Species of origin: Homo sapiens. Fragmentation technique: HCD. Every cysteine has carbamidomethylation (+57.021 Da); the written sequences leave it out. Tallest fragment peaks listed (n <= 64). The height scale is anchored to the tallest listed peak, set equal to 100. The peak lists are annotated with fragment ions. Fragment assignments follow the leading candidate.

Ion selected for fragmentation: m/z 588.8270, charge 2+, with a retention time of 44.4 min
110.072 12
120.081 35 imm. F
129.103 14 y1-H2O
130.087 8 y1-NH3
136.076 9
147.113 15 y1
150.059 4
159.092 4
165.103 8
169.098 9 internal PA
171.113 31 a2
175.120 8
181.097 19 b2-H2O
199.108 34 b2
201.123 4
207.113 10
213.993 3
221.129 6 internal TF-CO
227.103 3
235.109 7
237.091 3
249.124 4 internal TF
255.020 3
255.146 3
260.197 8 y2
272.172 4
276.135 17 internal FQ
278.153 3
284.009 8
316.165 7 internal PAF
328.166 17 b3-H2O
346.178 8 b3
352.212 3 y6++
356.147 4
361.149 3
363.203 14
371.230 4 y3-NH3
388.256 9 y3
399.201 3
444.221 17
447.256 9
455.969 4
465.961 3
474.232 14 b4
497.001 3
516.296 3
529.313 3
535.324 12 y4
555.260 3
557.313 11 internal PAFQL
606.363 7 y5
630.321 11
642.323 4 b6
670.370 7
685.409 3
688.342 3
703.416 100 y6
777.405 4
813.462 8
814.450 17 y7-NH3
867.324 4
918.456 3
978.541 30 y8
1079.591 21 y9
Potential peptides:
  PTFQPAFQLK - 0.99
Mods: none; Chemical formula: C57H85N13O14; Mass error: +4.7 ppm; Source protein: DDB1- and CUL4-associated factor 15 (DCAF15, Q66K64)